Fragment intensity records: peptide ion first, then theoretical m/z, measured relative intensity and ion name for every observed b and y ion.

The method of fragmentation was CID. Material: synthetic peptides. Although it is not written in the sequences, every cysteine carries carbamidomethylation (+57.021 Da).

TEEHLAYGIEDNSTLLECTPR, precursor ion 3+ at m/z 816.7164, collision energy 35
249.103	6	b4++
267.129	8	y4++
272.172	262	y2+
331.650	14	y5++
341.164	31	b6++
360.140	14	b3+
373.219	282	y3+
388.192	12	y6++
422.695	8	b7++
451.206	44	b8++
495.258	39	y8++
497.199	24	b4+
507.748	38	b9++
533.250	478	y4+
538.774	23	y9++
572.269	65	b10++
595.795	29	y10++
610.283	85	b5+
629.783	84	b11++
653.309	75	y11++
662.293	953	y5+
681.320	173	b6+
686.804	242	b12++
717.830	117	y12++
730.320	395	b13++
774.372	142	y13++
775.377	999	y6+
780.844	994	b14++
802.883	101	y14++
837.386	433	b15++
844.384	160	b7+
888.461	354	y7+
901.405	203	b8+
958.450	592	b17++
976.475	29	y17++
989.508	291	y8+
1014.489	287	b9+
1076.541	75	y9+
1088.989	836	b19++
1109.526	27	y19++
1137.515	31	b20++
1143.532	168	b10+
1190.583	29	y10+
1258.559	53	b11+
1305.610	46	y11+
1372.602	36	b12+
1434.653	37	y12+
1459.634	43	b13+
1547.737	5	y13+
1560.681	31	b14+
1673.765	8	b15+
1786.849	3	b16+

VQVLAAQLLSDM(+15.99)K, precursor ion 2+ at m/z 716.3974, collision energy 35
228.134	90	b2+
294.148	97	y2+
327.203	122	b3+
361.691	2	y6++
409.175	201	y3+
440.287	64	b4+
461.239	5	y8++
496.207	999	y4+
511.324	100	b5+
553.300	32	y10++
582.361	157	b6+
602.834	93	y11++
609.291	208	y5+
666.863	27	y12++
710.420	5	b7+
722.375	37	y6+
823.504	192	b8+
850.434	166	y7+
921.471	285	y8+
936.588	825	b9+
992.508	284	y9+
1023.620	187	b10+
1105.592	259	y10+
1138.647	71	b11+
1204.661	261	y11+
1285.682	54	b12+

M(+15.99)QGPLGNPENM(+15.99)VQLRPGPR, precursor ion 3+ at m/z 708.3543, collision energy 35
276.101	61	b2+
291.677	2	y5++
329.193	1	y3+
333.123	52	b3+
348.219	3	y6++
412.248	4	y7++
426.246	15	y4+
430.175	2	b4+
535.300	9	y9++
543.260	28	b5+
582.347	3	y5+
592.322	48	y10++
600.281	9	b6+
656.843	7	y11++
695.431	6	y6+
714.324	4	b7+
762.391	103	y13++
790.902	341	y14++
811.377	1	b8+
823.490	2	y7+
847.444	34	y15++
849.409	13	b15++
895.970	657	y16++
922.558	2	y8+
924.481	999	y17++
926.446	18	b17++
940.419	10	b9+
974.972	2	b18++
988.510	26	y18++
1069.594	1	y9+
1183.636	1	y10+
1201.498	1	b11+
1300.566	1	b12+
1409.732	1	y12+
1428.625	1	b13+
1541.709	1	b14+

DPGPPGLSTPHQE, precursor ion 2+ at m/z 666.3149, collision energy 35
213.087	23	b2+
270.108	36	b3+
276.119	51	y2+
367.161	59	b4+
406.201	15	y7++
413.178	85	y3+
434.712	11	y8++
464.214	22	b5+
483.238	110	y9++
510.231	320	y4+
521.235	32	b6+
528.759	41	b11++
531.764	987	y10++
560.275	999	y11++
592.788	354	b12++
608.801	365	y12++
611.278	167	y5+
634.320	198	b7+
698.310	320	y6+
721.352	89	b8+
811.394	73	y7+
822.399	126	b9+
868.416	130	y8+
919.452	11	b10+
965.469	626	y9+
1056.511	134	b11+
1062.521	127	y10+
1119.543	119	y11+
1184.569	7	b12+

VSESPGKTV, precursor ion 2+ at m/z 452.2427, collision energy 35
187.108	281	b2+
219.134	243	y2+
251.155	179	y5++
294.671	4	y6++
316.150	68	b3+
343.179	3	b7++
347.229	23	y3+
359.193	87	y7++
393.703	122	b8++
403.182	516	b4+
404.250	141	y4+
500.235	32	b5+
501.303	999	y5+
557.257	12	b6+
588.335	587	y6+
685.352	308	b7+
717.378	535	y7+
786.399	155	b8+
804.410	206	y8+

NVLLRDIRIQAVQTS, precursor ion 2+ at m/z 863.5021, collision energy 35
327.203	50	b3+
335.156	27	y3+
434.225	7	y4+
440.287	21	b4+
490.804	14	b8++
505.262	18	y5+
508.298	10	y9++
547.346	23	b9++
596.388	69	b5+
611.375	83	b10++
633.320	222	y6+
646.893	49	b11++
696.428	130	b12++
700.404	39	y12++
711.415	931	b6+
746.404	60	y7+
760.457	263	b13++
806.481	77	y14++
810.981	535	b14++
824.499	69	b7+
902.505	34	y8+
980.600	29	b8+
1015.589	999	y9+
1093.684	18	b9+
1130.616	78	y10+
1221.743	3	b10+
1286.718	5	y11+
1292.780	1	b11+
1391.848	16	b12+
1399.802	9	y12+
1512.886	5	y13+
1519.907	29	b13+

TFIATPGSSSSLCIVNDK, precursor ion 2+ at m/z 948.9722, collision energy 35
362.207	46	b3+
376.183	46	y3+
433.245	39	b4+
475.251	68	y4+
518.261	6	y9++
534.292	116	b5+
561.777	2	y10++
588.335	38	y5+
605.293	6	y11++
631.345	11	b6+
682.330	124	y13++
688.366	15	b7+
732.854	89	y14++
748.366	92	y6+
768.372	38	y15++
775.398	22	b8+
824.914	101	y16++
861.450	17	y7+
862.430	30	b9+
1035.514	42	y9+
1036.495	44	b11+
1122.546	80	y10+
1149.579	19	b12+
1209.578	29	y11+
1266.599	34	y12+
1309.609	21	b13+
1363.652	999	y13+
1422.693	31	b14+
1464.700	144	y14+
1521.762	62	b15+
1535.737	59	y15+
1635.805	14	b16+
1648.821	3	y16+
1750.832	1	b17+

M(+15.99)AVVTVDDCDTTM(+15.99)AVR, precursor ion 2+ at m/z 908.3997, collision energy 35
274.187	16	y2+
318.148	263	b3+
345.224	84	y3+
417.217	171	b4+
485.210	4	y8++
492.260	65	y4+
518.264	88	b5+
593.308	97	y5+
600.237	40	y10++
617.333	114	b6+
649.771	4	y11++
694.355	107	y6+
700.295	27	y12++
732.360	82	b7+
749.829	35	y13++
799.363	106	y14++
809.382	104	y7+
834.882	13	y15++
847.387	79	b8+
969.413	166	y8+
1007.417	21	b9+
1084.440	236	y9+
1122.444	61	b10+
1199.467	999	y10+
1223.492	50	b11+
1298.535	366	y11+
1324.540	31	b12+
1399.583	787	y12+
1471.575	39	b13+
1498.651	445	y13+
1542.612	23	b14+
1597.720	45	y14+
1641.680	194	b15+
1668.757	2	y15+

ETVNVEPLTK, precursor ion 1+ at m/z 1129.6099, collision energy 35
330.166	7	b3+
361.245	15	y3+
444.209	13	b4+
458.297	999	y4+
543.277	34	b5+
587.340	129	y5+
672.320	40	b6+
686.408	68	y6+
769.373	11	b7+
800.451	124	y7+
882.457	40	b8+
899.520	70	y8+
983.504	47	b9+
1000.567	64	y9+

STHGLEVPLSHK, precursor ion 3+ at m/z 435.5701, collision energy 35
147.113	49	y1+
186.106	16	y3++
189.087	25	b2+
192.087	1	b4++
284.172	49	y2+
291.174	999	y5++
313.151	56	b6++
326.146	48	b3+
340.708	315	y6++
362.685	197	b7++
371.204	154	y3+
383.167	39	b4+
405.229	34	y7++
411.211	128	b8++
461.771	12	y8++
484.288	136	y4+
490.282	87	y9++
496.251	40	b5+
511.269	20	b10++
558.812	251	y10++
579.799	46	b11++
581.341	805	y5+
609.336	35	y11++
625.294	463	b6+
680.409	19	y6+
724.362	488	b7+
809.452	2	y7+
821.415	1	b8+
922.536	2	y8+
934.499	1	b9+
979.557	1	y9+
1021.531	1	b10+

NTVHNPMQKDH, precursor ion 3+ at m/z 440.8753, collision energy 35
136.055	3	y2++
156.077	49	y1+
200.103	3	y3++
216.098	112	b2+
264.132	10	y4++
271.104	33	y2+
283.638	3	b5++
315.166	43	b3+
332.164	14	b6++
378.179	169	y6++
397.684	35	b7++
399.199	49	y3+
435.200	964	y7++
452.225	27	b4+
461.714	32	b8++
503.730	626	y8++
527.257	214	y4+
553.264	999	y9++
566.268	53	b5+
583.275	135	b10++
603.788	168	y10++
658.298	12	y5+
663.321	6	b6+
755.350	47	y6+
794.361	5	b7+
869.393	27	y7+
922.420	2	b8+

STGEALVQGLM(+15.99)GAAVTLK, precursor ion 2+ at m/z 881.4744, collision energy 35
260.197	23	y2+
361.245	329	y3+
375.151	17	b4+
446.188	32	b5+
460.268	149	y9++
460.313	149	y4+
531.350	220	y5+
552.808	12	y11++
559.272	117	b6+
602.342	48	y12++
602.387	48	y6+
658.341	210	b7+
659.409	340	y7+
694.403	28	y14++
786.399	203	b8+
787.435	112	y16++
806.444	284	y8+
837.958	11	y17++
843.421	56	b9+
919.528	137	y9+
956.505	91	b10+
976.550	964	y10+
1103.540	144	b11+
1104.608	999	y11+
1160.562	29	b12+
1203.677	530	y12+
1231.599	145	b13+
1302.636	140	b14+
1316.761	145	y13+
1387.798	47	y14+
1401.704	415	b15+
1502.752	72	b16+
1516.840	2	y15+
1573.862	2	y16+
1615.836	49	b17+

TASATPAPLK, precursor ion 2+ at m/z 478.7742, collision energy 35
147.113	21	y1+
173.092	250	b2+
260.124	78	b3+
260.197	78	y2+
263.173	9	y5++
331.161	45	b4+
349.216	8	y7++
357.250	74	y3+
392.732	66	y8++
428.250	24	y9++
428.287	24	y4+
432.209	128	b5+
525.340	345	y5+
529.262	9	b6+
600.299	47	b7+
626.387	262	y6+
697.352	194	b8+
697.424	194	y7+
784.456	999	y8+
810.436	45	b9+
855.493	6	y9+

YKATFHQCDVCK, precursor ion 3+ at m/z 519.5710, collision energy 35
147.113	3	y1+
154.075	1	y2++
182.105	1	b3++
261.123	1	y4++
292.166	107	b2+
306.163	1	b5++
307.143	37	y2+
341.138	1	y5++
363.203	20	b3+
374.692	35	b6++
405.168	31	y6++
406.212	99	y3+
438.722	43	b7++
464.250	9	b4+
473.697	53	y7++
547.231	45	y8++
576.251	65	b9++
597.755	141	y9++
611.319	17	b5+
625.785	55	b10++
633.274	999	y10++
681.269	71	y5+
697.321	194	y11++
705.800	59	b11++
748.378	41	b6+
809.328	66	y6+
876.436	3	b7+
946.387	12	y7+
1036.467	1	b8+
1093.455	6	y8+
1151.494	1	b9+
1194.503	1	y9+
1250.562	2	b10+
1265.540	1	y10+